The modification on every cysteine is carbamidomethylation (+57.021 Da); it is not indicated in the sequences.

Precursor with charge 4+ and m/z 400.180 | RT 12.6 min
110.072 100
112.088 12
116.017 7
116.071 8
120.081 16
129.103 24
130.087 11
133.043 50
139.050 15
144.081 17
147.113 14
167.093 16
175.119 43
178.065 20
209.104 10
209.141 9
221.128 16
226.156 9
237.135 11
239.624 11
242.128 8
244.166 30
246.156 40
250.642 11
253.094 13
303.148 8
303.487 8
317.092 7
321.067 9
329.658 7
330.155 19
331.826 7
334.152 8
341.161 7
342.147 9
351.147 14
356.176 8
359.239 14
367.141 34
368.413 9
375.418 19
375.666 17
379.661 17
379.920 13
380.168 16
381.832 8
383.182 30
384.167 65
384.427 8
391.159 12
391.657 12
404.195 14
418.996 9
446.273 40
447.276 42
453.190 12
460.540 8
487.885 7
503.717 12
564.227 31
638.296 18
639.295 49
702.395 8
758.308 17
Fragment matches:
Imm-H 110.072
Imm-F 120.081
y1-18 129.103
y1-17 130.087
Imm-C(cam) 133.043
y1 147.113
y2-18 226.156
y2 244.166
y5^2 351.147
y6^2 379.661
y9^3 381.832
y3 404.195
y7^2 453.190
y11^3 460.540
y8^2 503.717
y4 564.227
y6 758.308
Interpretation: M[Oxidation]AHVHTFGHCCPK - 0.65 / MAHVH[Oxidation]TFGHCCPK - 0.15 / MAH[Oxidation]VHTFGHCCPK - 0.15
Localization is not certain.
Precursor neutral mass: 1596.691 Da

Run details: Taxonomy: Homo sapiens. Proteolysis was carried out with trypsin. Peptides were fragmented with HCD and the spectra were recorded on Q Exactive.